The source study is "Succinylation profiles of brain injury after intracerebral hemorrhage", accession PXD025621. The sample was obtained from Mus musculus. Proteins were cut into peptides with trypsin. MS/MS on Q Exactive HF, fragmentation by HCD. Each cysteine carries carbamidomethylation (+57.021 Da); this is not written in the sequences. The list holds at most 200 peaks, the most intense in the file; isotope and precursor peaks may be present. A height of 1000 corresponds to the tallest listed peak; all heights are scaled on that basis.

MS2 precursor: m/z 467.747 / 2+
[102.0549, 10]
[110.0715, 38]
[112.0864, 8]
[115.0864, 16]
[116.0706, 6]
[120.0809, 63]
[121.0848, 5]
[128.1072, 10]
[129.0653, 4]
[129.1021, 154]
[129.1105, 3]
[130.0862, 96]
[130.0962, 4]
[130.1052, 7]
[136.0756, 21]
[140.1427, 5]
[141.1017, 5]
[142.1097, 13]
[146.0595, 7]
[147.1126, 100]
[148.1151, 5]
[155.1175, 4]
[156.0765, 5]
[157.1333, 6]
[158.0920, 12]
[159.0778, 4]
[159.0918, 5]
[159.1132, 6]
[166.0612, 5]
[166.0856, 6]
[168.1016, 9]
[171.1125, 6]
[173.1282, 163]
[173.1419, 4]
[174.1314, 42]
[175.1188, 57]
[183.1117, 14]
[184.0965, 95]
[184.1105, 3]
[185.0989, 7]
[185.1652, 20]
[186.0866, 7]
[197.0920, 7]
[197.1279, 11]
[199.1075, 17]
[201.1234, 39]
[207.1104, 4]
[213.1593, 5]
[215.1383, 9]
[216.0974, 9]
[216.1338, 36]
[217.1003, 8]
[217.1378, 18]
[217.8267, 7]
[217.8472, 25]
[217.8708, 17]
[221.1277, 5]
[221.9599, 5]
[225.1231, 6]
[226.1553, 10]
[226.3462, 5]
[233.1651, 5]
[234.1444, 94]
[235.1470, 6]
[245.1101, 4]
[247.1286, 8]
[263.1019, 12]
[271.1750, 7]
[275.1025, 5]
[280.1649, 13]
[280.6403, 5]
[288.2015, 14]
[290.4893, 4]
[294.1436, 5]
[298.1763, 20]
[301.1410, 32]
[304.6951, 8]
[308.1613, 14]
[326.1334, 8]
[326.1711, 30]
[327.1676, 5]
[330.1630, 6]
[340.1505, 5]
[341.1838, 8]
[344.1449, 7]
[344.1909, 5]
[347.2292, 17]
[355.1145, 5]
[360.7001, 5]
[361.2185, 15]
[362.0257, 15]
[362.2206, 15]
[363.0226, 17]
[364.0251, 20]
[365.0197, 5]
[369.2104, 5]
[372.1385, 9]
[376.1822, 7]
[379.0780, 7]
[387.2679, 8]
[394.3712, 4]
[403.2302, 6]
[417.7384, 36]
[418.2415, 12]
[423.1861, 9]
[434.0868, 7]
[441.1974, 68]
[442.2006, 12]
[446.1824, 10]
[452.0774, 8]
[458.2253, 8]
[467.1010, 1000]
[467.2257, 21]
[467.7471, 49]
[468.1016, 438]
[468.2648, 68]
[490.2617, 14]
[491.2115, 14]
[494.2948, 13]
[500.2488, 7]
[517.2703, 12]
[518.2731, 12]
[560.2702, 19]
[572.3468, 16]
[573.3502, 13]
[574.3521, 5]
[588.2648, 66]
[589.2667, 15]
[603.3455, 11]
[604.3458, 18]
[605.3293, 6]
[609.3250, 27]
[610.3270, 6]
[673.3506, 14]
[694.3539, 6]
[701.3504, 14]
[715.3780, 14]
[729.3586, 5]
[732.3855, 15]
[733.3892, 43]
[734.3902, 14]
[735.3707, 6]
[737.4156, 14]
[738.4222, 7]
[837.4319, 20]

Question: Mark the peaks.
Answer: {"147.11": "y1 +K", "234.14": "y2 +S", "347.23": "y3 +L", "494.29": "y4 +F", "609.33": "y5 +D", "837.43": "y6 +K[Succinyl]", "326.17": "b2 +PK[Succinyl]", "441.20": "b3 +D", "588.26": "b4 +F", "701.35": "b5 +L", "129.10": "y1-H2O", "130.09": "y1-NH3", "216.13": "y2-H2O", "308.16": "b2-H2O", "423.19": "b3-H2O", "298.18": "a2", "560.27": "a4", "673.35": "a5", "467.75": "precursor++", "491.21": "internal K[Succinyl]DF", "120.08": "imm F", "121.08": "imm F isotope", "148.12": "y1 isotope", "235.15": "y2 isotope", "442.20": "b3 isotope", "589.27": "b4 isotope", "610.33": "y5 isotope"}

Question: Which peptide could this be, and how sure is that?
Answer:
1. PK[Succinyl]DFLSK (0.90)